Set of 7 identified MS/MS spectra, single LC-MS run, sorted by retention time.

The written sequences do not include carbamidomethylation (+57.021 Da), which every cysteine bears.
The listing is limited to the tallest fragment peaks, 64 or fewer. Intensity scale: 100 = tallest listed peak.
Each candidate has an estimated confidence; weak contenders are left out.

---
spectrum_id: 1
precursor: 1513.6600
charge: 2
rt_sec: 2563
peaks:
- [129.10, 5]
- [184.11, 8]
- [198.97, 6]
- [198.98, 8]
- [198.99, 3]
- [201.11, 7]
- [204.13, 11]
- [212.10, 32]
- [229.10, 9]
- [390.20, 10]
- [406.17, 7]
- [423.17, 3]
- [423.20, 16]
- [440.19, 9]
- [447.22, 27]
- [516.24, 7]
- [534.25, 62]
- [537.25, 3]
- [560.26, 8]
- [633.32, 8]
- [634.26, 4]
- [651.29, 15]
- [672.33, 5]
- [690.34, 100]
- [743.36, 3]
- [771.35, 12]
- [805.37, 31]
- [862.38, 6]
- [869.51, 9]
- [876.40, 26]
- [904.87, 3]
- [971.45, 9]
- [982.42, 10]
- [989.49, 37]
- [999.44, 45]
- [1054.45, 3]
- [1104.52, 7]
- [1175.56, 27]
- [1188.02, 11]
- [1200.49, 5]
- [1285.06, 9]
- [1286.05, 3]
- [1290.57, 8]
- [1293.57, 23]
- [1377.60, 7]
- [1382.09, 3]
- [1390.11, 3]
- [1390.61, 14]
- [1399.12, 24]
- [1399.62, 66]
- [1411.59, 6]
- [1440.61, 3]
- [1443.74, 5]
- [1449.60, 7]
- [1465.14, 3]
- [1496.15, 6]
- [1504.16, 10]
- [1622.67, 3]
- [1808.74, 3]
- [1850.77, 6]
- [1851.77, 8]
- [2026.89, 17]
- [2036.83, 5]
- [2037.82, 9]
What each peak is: 204.13 -> y2 +GK, 390.20 -> y4 +GE, 447.22 -> y5 +G, 534.25 -> y6 +S, 633.32 -> y7 +V, 690.34 -> y8 +G, 805.37 -> y9 +D, 876.40 -> y10 +A, 989.49 -> y11 +L, 1104.52 -> y12 +D, 1175.56 -> y13 +A, 1290.57 -> y14 +D, 1377.60 -> y15 +S, 2026.89 -> y22, 1188.02 -> y25 2+ +PNH, 1293.57 -> y27 2+ +PN, 1399.12 -> y29 2+ +PN, 229.10 -> b2 +PM, 440.19 -> b4 +PN, 537.25 -> b5 +P, 651.29 -> b6 +N, 862.38 -> b8 +PN, 999.44 -> b9 +H, 1850.77 -> b18, 2036.83 -> b20 +AD, 1411.59 -> b29 2+, 129.10 -> y1-H2O, 516.24 -> y6-H2O, 672.33 -> y8-H2O, 1285.06 -> y27-NH3 2+, 1390.11 -> y29-H2O 2+, 1390.61 -> y29-NH3 2+, 423.17 -> b4-NH3, 634.26 -> b6-NH3, 982.42 -> b9-NH3, 201.11 -> a2, 971.45 -> a9, 1504.16 -> p-H2O 2+, 184.11 -> int. PN-CO, 212.10 -> int. PN, 423.20 -> int. PNPN, 560.26 -> int. PNPNH, 1399.62 -> y29 2+ isotope, 1851.77 -> b18 isotope
Putative peptide: PMPNPNPNHPSSSGSFSDADLADGVSGGEGK selected as M+1 (90%)
Modifications: none | Theoretical neutral mass: 3024.3156 Da | Share of listed intensity explained: 88% | Order taken from the database: P1-M2, P3-N4, P7-N8, P10-F16, G28-E29, G30-K31

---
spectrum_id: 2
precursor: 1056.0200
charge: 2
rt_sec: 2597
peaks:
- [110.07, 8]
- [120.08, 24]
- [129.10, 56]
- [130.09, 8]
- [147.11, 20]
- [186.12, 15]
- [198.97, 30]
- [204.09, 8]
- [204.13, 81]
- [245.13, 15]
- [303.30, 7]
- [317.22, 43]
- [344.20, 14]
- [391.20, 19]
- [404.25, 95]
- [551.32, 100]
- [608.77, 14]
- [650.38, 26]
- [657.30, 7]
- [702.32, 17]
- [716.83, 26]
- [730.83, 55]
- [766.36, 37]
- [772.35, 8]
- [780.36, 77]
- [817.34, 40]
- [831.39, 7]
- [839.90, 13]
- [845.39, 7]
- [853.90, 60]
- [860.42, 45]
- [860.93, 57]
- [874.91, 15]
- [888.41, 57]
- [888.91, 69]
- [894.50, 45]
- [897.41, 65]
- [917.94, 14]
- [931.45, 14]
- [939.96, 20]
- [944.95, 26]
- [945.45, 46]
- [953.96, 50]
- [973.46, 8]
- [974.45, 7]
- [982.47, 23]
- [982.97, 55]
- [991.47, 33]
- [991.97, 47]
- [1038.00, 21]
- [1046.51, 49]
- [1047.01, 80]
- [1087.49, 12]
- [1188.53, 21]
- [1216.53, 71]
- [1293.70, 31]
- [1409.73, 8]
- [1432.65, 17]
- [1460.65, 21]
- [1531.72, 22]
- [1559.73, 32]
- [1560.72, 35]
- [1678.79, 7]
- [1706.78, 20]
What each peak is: 147.11 -> y1 +K, 204.13 -> y2 +G, 317.22 -> y3 +L, 404.25 -> y4 +S, 551.32 -> y5 +F, 650.38 -> y6 +V, 894.50 -> y8 +PF, 1293.70 -> y11 +RNE, 860.42 -> y15 2+, 917.94 -> y16 2+ +D, 991.47 -> y17 2+ +F, 391.20 -> b3 +KFD, 702.32 -> b6 +SSH, 817.34 -> b7 +D, 1087.49 -> b9 +RN, 1216.53 -> b10 +E, 608.77 -> b10 2+, 657.30 -> b11 2+ +P, 1460.65 -> b12 +F, 730.83 -> b12 2+, 1559.73 -> b13 +V, 780.36 -> b13 2+, 1706.78 -> b14 +F, 853.90 -> b14 2+, 897.41 -> b15 2+ +S, 953.96 -> b16 2+ +L, 982.47 -> b17 2+ +G, 129.10 -> y1-H2O, 130.09 -> y1-NH3, 186.12 -> y2-H2O, 982.97 -> y17-NH3 2+, 845.39 -> b14-NH3 2+, 888.41 -> b15-H2O 2+, 944.95 -> b16-H2O 2+, 1188.53 -> a10, 1432.65 -> a12, 1531.72 -> a13, 1678.79 -> a14, 1046.51 -> p-H2O 2+, 1047.01 -> p-NH3 2+, 245.13 -> int. PF, 344.20 -> int. PFV, 110.07 -> immonium H, 120.08 -> immonium F, 860.93 -> y15 2+ isotope, 888.91 -> b15-H2O 2+ isotope, 945.45 -> b16-H2O 2+ isotope, 991.97 -> y17 2+ isotope, 1560.72 -> b13 isotope
Putative peptide: KFDSSHDRNEPFVFSLGK selected as M+1 (90%)
Modifications: none | Theoretical neutral mass: 2109.0280 Da | Share of listed intensity explained: 89% | Order taken from the database: S4-H6, R8-N9

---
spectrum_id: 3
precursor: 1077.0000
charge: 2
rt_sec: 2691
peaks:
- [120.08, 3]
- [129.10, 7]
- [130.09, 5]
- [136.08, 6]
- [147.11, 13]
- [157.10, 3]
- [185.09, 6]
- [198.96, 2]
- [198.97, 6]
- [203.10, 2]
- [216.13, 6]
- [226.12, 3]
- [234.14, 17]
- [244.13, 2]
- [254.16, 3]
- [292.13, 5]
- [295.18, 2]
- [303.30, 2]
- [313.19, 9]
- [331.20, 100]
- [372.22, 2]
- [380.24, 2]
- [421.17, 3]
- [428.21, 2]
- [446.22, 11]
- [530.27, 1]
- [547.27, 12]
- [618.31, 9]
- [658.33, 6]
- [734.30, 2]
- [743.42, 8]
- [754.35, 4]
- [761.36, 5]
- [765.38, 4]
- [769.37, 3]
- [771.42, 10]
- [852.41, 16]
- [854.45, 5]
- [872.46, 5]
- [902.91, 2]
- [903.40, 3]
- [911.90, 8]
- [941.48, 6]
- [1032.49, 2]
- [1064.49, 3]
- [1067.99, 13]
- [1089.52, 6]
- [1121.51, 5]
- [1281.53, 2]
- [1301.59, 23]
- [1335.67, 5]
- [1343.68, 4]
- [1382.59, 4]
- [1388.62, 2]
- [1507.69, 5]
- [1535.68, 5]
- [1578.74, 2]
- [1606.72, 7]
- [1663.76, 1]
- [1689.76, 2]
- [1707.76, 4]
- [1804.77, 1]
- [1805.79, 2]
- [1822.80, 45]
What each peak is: 147.11 -> y1 +K, 234.14 -> y2 +S, 331.20 -> y3 +P, 446.22 -> y4 +D, 547.27 -> y5 +T, 618.31 -> y6 +A, 765.38 -> y7 +F, 852.41 -> y8 +S, 1064.49 -> y10 +PD, 1121.51 -> y11 +G, 1281.53 -> y12 +C, 1382.59 -> y13 +T, 254.16 -> b2 +PR, 530.27 -> b4 +EF, 658.33 -> b5 +Q, 771.42 -> b6 +I, 872.46 -> b7 +T, 1032.49 -> b8 +C, 1089.52 -> b9 +G, 1301.59 -> b11 +PD, 1388.62 -> b12 +S, 1535.68 -> b13 +F, 1606.72 -> b14 +A, 1822.80 -> b16 +TD, 911.90 -> b16 2+, 129.10 -> y1-H2O, 130.09 -> y1-NH3, 216.13 -> y2-H2O, 313.19 -> y3-H2O, 428.21 -> y4-H2O, 854.45 -> b7-H2O, 1689.76 -> b15-H2O, 1805.79 -> b16-NH3, 903.40 -> b16-NH3 2+, 743.42 -> a6, 1507.69 -> a13, 1578.74 -> a14, 1067.99 -> p-H2O 2+, 157.10 -> int. PS-CO, 185.09 -> int. PS, 421.17 -> int. DSFA, 120.08 -> immonium F
Putative peptide: PREFQITCGPDSFATDPSK (99%)
Modifications: only the fixed ones | Theoretical neutral mass: 2151.9895 Da | Share of listed intensity explained: 85% | Order taken from the database: P1-R2, E3-F4, P10-D11

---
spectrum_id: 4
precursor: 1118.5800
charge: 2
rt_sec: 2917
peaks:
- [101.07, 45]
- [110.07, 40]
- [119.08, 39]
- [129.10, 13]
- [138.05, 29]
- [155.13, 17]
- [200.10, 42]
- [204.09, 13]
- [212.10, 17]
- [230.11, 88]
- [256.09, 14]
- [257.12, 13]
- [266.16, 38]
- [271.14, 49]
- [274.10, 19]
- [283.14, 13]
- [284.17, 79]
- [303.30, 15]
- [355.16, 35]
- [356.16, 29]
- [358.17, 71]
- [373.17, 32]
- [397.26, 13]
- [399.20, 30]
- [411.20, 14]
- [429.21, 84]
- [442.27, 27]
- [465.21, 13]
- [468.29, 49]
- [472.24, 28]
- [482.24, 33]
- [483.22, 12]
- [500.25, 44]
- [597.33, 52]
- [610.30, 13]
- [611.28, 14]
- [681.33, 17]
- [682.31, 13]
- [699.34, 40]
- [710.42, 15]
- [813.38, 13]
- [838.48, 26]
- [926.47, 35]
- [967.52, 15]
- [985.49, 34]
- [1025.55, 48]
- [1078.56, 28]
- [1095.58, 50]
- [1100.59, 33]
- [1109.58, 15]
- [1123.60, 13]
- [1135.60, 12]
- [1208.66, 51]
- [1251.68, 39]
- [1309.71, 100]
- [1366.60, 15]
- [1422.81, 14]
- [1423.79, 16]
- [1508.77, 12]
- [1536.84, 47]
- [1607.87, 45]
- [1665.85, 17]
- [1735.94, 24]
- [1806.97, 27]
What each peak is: 284.17 -> y2 +HK, 397.26 -> y3 +I, 468.29 -> y4 +A, 597.33 -> y5 +E, 710.42 -> y6 +I, 838.48 -> y7 +Q, 967.52 -> y8 +E, 1095.58 -> y9 +Q, 1208.66 -> y10 +L, 1309.71 -> y11 +T, 1422.81 -> y12 +I, 1536.84 -> y13 +N, 1607.87 -> y14 +A, 1735.94 -> y15 +Q, 1806.97 -> y16 +A, 230.11 -> b2 +TQ, 358.17 -> b3 +Q, 429.21 -> b4 +A, 500.25 -> b5 +A, 699.34 -> b7 +QA, 813.38 -> b8 +N, 926.47 -> b9 +I, 129.10 -> y1-H2O, 266.16 -> y2-H2O, 1078.56 -> y9-NH3, 212.10 -> b2-H2O, 411.20 -> b4-H2O, 482.24 -> b5-H2O, 483.22 -> b5-NH3, 610.30 -> b6-H2O, 611.28 -> b6-NH3, 681.33 -> b7-H2O, 682.31 -> b7-NH3, 1109.58 -> p-NH3 2+, 200.10 -> int. QA, 257.12 -> int. QQ, 271.14 -> int. QAA, 399.20 -> int. QQAA, 472.24 -> int. TLQE, 101.07 -> immonium Q, 110.07 -> immonium H
Putative peptide: TQQAAQANITLQEQIEAIHK selected as M+1 (90%)
Modifications: none | Theoretical neutral mass: 2234.1655 Da | Share of listed intensity explained: 73% | Order taken from the database: T1-Q2, H19-K20

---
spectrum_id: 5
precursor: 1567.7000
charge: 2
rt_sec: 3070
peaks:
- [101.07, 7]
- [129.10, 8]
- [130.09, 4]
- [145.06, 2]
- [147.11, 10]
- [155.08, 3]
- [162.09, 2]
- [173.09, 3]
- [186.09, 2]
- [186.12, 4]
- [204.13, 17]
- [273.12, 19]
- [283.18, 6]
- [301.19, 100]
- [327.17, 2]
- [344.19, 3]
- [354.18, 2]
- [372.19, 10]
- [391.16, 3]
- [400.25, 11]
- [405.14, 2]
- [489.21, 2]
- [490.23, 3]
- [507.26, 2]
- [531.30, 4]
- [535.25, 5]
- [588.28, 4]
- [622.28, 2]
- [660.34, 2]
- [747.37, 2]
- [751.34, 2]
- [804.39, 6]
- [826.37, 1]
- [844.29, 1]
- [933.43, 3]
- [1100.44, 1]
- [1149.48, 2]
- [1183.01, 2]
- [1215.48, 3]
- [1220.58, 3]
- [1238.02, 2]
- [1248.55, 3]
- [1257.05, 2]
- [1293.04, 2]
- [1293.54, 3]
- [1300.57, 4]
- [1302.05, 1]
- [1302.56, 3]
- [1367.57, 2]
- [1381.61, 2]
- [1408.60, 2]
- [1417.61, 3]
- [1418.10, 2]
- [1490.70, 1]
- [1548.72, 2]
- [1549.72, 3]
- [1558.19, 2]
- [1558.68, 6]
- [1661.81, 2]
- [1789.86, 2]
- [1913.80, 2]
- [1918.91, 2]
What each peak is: 147.11 -> y1 +K, 204.13 -> y2 +G, 301.19 -> y3 +P, 400.25 -> y4 +V, 531.30 -> y5 +M, 660.34 -> y6 +E, 747.37 -> y7 +S, 804.39 -> y8 +G, 933.43 -> y9 +E, 1220.58 -> y12 +TSV, 1548.72 -> y15 +GRD, 1661.81 -> y16 +L, 1789.86 -> y18 +GA, 1918.91 -> y19 +E, 1183.01 -> y23 2+, 1381.61 -> y26 2+ +YSF, 145.06 -> b2 +SG, 273.12 -> b3 +Q, 372.19 -> b4 +V, 535.25 -> b5 +Y, 622.28 -> b6 +S, 826.37 -> b8 +FG, 1100.44 -> b10 +CN, 1215.48 -> b11 +D, 1913.80 -> b18, 1302.05 -> b25 2+, 1367.57 -> b26 2+ +M, 129.10 -> y1-H2O, 130.09 -> y1-NH3, 186.12 -> y2-H2O, 283.18 -> y3-H2O, 354.18 -> b4-H2O, 751.34 -> b7-H2O, 1293.04 -> b25-H2O 2+, 1293.54 -> b25-NH3 2+, 1408.60 -> b27-NH3 2+, 344.19 -> a4, 507.26 -> a5, 1558.19 -> p-H2O 2+, 1558.68 -> p-NH3 2+, 155.08 -> int. PG, 186.09 -> int. GQ, 405.14 -> int. GSEM, 101.07 -> immonium Q, 1302.56 -> b25 2+ isotope, 1549.72 -> y15 isotope
Putative peptide: SGQVYSFGCNDEGALGRDTSVEGSEMVPGK selected as M+1 (90%)
Modifications: only the fixed ones | Theoretical neutral mass: 3132.3764 Da | Share of listed intensity explained: 88% | Order taken from the database: S1-G2, C9-N10, G13-A14, G16-D18, T19-V21

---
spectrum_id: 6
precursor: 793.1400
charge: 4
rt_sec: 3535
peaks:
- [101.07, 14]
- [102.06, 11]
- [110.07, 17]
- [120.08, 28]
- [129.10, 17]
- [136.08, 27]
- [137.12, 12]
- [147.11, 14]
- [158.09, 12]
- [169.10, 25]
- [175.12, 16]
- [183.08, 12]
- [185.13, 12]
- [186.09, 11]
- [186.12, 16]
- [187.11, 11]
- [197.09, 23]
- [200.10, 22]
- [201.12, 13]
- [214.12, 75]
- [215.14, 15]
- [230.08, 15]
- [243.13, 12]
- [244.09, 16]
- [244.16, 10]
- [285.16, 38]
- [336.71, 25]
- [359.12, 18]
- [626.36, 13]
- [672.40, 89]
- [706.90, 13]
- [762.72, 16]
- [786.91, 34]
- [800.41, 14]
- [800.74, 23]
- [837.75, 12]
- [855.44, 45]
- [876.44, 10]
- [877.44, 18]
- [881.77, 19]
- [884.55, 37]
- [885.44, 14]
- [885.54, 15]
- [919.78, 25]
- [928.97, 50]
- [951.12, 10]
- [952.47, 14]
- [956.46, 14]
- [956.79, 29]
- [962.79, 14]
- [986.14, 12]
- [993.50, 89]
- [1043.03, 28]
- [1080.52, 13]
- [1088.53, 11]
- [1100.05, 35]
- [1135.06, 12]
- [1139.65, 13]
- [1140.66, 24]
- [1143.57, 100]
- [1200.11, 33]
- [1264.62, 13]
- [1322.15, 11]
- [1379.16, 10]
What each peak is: 175.12 -> y1 +R, 672.40 -> y6, 336.71 -> y6 2+, 884.55 -> y8 +LV, 706.90 -> y13 2+, 786.91 -> y14 2+ +C, 855.44 -> y15 2+ +H, 928.97 -> y16 2+ +F, 993.50 -> y17 2+ +E, 1043.03 -> y18 2+ +V, 1100.05 -> y19 2+ +N, 1143.57 -> y20 2+ +S, 762.72 -> y20 3+, 1200.11 -> y21 2+ +L, 800.41 -> y21 3+, 1264.62 -> y22 2+ +E, 1379.16 -> y24 2+ +DN, 919.78 -> y24 3+, 986.14 -> y26 3+ +AQ, 214.12 -> b2 +VN, 285.16 -> b3 +A, 158.09 -> y1-NH3, 1135.06 -> y20-NH3 2+, 197.09 -> b2-NH3, 186.12 -> a2, 169.10 -> int. VS-H2O, 186.09 -> int. NA, 187.11 -> int. VS, 200.10 -> int. AQ, 201.12 -> int. LS, 215.14 -> int. TL, 230.08 -> int. DN, 243.13 -> int. EL, 244.09 -> int. QD, 359.12 -> int. DNE, 101.07 -> immonium Q, 102.06 -> immonium E, 110.07 -> immonium H, 120.08 -> immonium F, 800.74 -> y21 3+ isotope
Putative peptide: VNAQDNELSNVEFHCGRAEDLVPTLVSR (99%)
Modifications: only the fixed ones | Theoretical neutral mass: 3168.5258 Da | Share of listed intensity explained: 76% | Order taken from the database: V1-N2, D5-N6, G16-D20, L21-V22, P23-S27

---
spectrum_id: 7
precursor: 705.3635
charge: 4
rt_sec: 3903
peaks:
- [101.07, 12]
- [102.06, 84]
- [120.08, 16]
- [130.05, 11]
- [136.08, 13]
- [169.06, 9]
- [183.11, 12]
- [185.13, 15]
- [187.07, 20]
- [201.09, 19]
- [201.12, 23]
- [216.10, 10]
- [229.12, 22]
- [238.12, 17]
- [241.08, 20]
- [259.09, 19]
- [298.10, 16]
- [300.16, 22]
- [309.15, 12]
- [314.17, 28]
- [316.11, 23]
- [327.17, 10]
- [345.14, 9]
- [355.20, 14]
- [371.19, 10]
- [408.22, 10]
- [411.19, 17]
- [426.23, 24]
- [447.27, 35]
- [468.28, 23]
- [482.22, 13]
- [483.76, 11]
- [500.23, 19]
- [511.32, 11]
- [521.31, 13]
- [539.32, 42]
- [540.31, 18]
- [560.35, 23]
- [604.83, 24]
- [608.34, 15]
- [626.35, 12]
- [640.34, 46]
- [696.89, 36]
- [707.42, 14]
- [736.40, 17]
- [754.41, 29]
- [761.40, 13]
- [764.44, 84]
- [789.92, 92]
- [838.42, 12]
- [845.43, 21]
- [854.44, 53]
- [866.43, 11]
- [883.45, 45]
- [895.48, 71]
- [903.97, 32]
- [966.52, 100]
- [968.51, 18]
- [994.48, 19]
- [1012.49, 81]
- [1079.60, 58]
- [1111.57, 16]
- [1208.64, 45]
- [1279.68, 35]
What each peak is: 447.27 -> y4, 560.35 -> y5 +L, 707.42 -> y6 +F, 764.44 -> y7 +G, 895.48 -> y8 +M, 966.52 -> y9 +A, 483.76 -> y9 2+, 1079.60 -> y10 +L, 540.31 -> y10 2+, 1208.64 -> y11 +E, 604.83 -> y11 2+, 1279.68 -> y12 +A, 640.34 -> y12 2+, 696.89 -> y13 2+ +L, 761.40 -> y14 2+ +E, 789.92 -> y15 2+ +G, 854.44 -> y16 2+ +E, 903.97 -> y17 2+ +V, 327.17 -> b4, 426.23 -> b5 +V, 539.32 -> b6 +L, 626.35 -> b7 +S, 754.41 -> b8 +Q, 883.45 -> b9 +E, 1012.49 -> b10 +E, 1111.57 -> b11 +V, 845.43 -> y16-H2O 2+, 309.15 -> b4-H2O, 408.22 -> b5-H2O, 521.31 -> b6-H2O, 608.34 -> b7-H2O, 736.40 -> b8-H2O, 866.43 -> b9-NH3, 994.48 -> b10-H2O, 511.32 -> a6, 169.06 -> int. EG-H2O, 183.11 -> int. TV-H2O, 185.13 -> int. LA, 187.07 -> int. EG, 201.09 -> int. AE, 201.12 -> int. TV, 216.10 -> int. SQ, 229.12 -> int. EV, 241.08 -> int. EE-H2O, 259.09 -> int. EE, 298.10 -> int. EGE-H2O, 300.16 -> int. GEL, 314.17 -> int. ELA, 316.11 -> int. EGE, 345.14 -> int. SQE, 355.20 -> int. PGTV, 371.19 -> int. GELA, 468.28 -> int. PGTVL, 101.07 -> immonium Q, 102.06 -> immonium E, 120.08 -> immonium F
Putative peptide: APGTVLSQEEVEGELAELAMGFLGSRK (85%); alternatively PAGTVLSQEEVEGELAELAMGFLGSRK (10%)
The peaks leave doubt about the order of one residue pair.
Modifications: none | Theoretical neutral mass: 2817.4219 Da | Share of listed intensity explained: 93% | Order taken from the database: A1-T4, G24-K27

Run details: The sample comes from Homo sapiens. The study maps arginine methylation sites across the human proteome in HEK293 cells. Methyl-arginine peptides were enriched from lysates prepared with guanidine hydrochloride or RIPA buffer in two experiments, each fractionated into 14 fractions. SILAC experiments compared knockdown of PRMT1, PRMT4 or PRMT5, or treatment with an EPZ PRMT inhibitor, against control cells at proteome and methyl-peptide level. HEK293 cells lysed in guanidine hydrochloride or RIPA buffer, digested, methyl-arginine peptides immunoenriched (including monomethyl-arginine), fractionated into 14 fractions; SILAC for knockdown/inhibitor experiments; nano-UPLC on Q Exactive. Sample details: strain: HEK293; material: cells; extract: total proteome; method: SILAC labelling; fraction: 02. Enzyme: trypsin. The experiment used HCD for fragmentation.